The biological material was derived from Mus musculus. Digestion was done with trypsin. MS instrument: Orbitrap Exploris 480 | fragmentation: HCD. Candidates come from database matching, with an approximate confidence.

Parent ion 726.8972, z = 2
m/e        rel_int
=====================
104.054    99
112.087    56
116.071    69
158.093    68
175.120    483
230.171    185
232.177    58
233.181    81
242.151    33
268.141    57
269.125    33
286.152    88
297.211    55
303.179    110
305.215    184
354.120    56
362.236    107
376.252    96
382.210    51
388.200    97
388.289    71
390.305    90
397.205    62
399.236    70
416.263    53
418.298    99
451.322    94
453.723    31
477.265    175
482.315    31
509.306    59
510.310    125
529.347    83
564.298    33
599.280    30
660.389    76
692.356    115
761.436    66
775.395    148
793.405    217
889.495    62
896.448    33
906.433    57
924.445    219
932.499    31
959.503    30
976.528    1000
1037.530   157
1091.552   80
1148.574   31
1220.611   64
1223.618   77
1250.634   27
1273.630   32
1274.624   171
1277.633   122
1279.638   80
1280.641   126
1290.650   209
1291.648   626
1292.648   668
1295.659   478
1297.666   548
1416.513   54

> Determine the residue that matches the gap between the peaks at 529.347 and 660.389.
A residue mass of 131.040, that of methionine (M), matches the observed gap of 131.042.

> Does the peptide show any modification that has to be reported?
Yes, the peptide bears a TMTpro tag on the N-terminus.

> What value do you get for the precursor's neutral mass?
Multiplying (m/z − 1.00728) by 2 gives a neutral mass of 1451.780 Da.

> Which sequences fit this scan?
[+304.2071]-GDSQTMLLQR
ID confidence: 0.99

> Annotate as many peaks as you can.
104.05 → imm(M)
112.09 → imm(R-NH3)
158.09 → y1-NH3
175.12 → y1
242.15 → int. LQ
286.15 → y2-NH3
303.18 → y2
305.22 → intact tag
362.24 → b1
399.24 → y3-NH3
416.26 → y3
477.27 → b2
529.35 → y4
564.30 → b3
660.39 → y5
692.36 → b4
761.44 → y6
775.40 → b5-H2O
793.41 → b5
889.50 → y7
896.45 → a6
906.43 → b6-H2O
924.45 → b6
959.50 → y8-NH3
976.53 → y8
1037.53 → b7
1091.55 → y9